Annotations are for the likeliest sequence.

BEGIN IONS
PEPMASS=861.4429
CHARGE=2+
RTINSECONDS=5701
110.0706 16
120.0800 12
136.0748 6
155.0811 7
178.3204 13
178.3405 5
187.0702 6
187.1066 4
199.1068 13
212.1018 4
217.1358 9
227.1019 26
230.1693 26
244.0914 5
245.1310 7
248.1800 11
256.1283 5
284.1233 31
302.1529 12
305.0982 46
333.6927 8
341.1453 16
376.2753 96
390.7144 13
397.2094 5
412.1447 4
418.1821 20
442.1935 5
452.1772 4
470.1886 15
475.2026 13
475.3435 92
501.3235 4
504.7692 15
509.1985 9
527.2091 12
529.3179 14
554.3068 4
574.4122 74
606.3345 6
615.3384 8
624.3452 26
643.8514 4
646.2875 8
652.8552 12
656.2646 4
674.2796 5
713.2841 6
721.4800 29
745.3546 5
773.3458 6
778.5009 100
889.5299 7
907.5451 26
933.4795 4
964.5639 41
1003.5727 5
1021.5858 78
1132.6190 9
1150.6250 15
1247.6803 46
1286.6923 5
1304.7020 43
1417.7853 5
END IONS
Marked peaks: y1 +K(tmt) = 376.2753 | y2 +V = 475.3435 | y3 +V = 574.4122 | y4 +F = 721.4800 | y5 +G = 778.5009 | y6 +E = 907.5451 | y7 +G = 964.5639 | y8 +G = 1021.5858 | y9 +E = 1150.6250 | y10 +P = 1247.6803 | y10++ = 624.3452 | y11 +G = 1304.7020 | y11++ = 652.8552 | y12 +L = 1417.7853 | b2 +(ac)-MM = 305.0982 | b3 +L = 418.1821 | b4 +G = 475.2026 | y6-H2O = 889.5299 | y8-H2O = 1003.5727 | y9-H2O = 1132.6190 | y10-H2O++ = 615.3384 | y11-H2O = 1286.6923 | y11-H2O++ = 643.8514 | internal GP = 155.0811 | internal EG = 187.0702 | internal PE-CO = 199.1068 | internal ML-CO = 217.1358 | internal PE = 227.1019 | internal EGG = 244.0914 | internal ML = 245.1310 | internal GPE = 284.1233 | internal MLG = 302.1529 | internal GPEG = 341.1453 | internal LGPE = 397.2094 | internal PEGGE = 470.1886 | internal PEGGEG = 527.2091 | imm. F = 120.0800 | tag ion = 230.1693
Proposed peptides:
- (ac)-MMLGPEGGEGFVVK(tmt), 99%
Modified residues: acetylation on the N-terminus and a TMT 6/10/11-plex tag on K14 | Molecular formula: C74[13C]4H125N16[15N]O22S2 | Error: -1.1 ppm | Bond coverage: 12 of 13 | Taxon: Homo sapiens | Measured neutral mass: 1720.871 Da

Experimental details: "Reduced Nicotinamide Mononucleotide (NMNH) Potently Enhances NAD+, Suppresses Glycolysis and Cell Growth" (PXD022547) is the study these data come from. Species sampled: Homo sapiens. Recorded for this sample: material: cultured cells. The sample was digested using trypsin. The spectra come from Orbitrap Fusion Lumos, and fragmentation was by HCD.